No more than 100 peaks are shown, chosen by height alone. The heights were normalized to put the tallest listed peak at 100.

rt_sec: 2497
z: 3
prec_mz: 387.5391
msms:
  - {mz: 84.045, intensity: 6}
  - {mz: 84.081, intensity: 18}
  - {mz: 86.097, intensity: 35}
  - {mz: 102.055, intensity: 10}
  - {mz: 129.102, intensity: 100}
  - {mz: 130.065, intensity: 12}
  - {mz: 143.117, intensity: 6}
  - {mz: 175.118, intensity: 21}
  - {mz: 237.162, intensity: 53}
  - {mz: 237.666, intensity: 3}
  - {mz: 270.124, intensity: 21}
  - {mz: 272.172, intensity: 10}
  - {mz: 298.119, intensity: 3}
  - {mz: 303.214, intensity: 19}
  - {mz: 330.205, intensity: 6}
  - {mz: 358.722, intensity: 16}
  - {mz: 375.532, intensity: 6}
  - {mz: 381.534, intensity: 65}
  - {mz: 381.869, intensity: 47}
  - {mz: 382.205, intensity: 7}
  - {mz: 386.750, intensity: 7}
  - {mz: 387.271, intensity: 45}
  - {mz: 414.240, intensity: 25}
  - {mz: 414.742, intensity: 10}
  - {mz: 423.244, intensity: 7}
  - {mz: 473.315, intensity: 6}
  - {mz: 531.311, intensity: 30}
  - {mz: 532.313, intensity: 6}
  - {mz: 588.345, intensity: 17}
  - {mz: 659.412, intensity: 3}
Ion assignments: y1 175.118, y2 303.214, y4 473.315, y4^2 237.162, y5 588.345, y6^2 358.722, y7^2 423.244, y7-H2O^2 414.240, b2-H2O 298.119, a1 102.055, precursor-H2O^3 381.534, Imm-E-H2O 84.045, Imm-K-NH3 84.081, Imm-L/I 86.097, y4^2+i 237.666, precursor-H2O^3+i 381.869, precursor-H2O^3+2i 382.205, y7-H2O^2+i 414.742
Proposed peptides: {"EWEKDGIKR": "99%"}
PTMs: none | Error: -2.7 ppm | Intensity explained: 59% | Cleavages seen: 6 of 8 | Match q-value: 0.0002 | Source protein: Single-stranded DNA-binding protein (ssb, Q88QK5) | Species: Pseudomonas putida | Neutral mass: 1159.595 Da | Stretches of unproven order: E1-W2, G6-I7

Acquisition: The material is from Pseudomonas putida KT2440. Conditions of this sample: strain: PaW85 (KT2440 isogenic); material: whole cells; genotype: wild type; medium: M9 glucose + casamino acids; time: mid-log phase. The protease here was trypsin. Analysis was carried out on LTQ Orbitrap XL.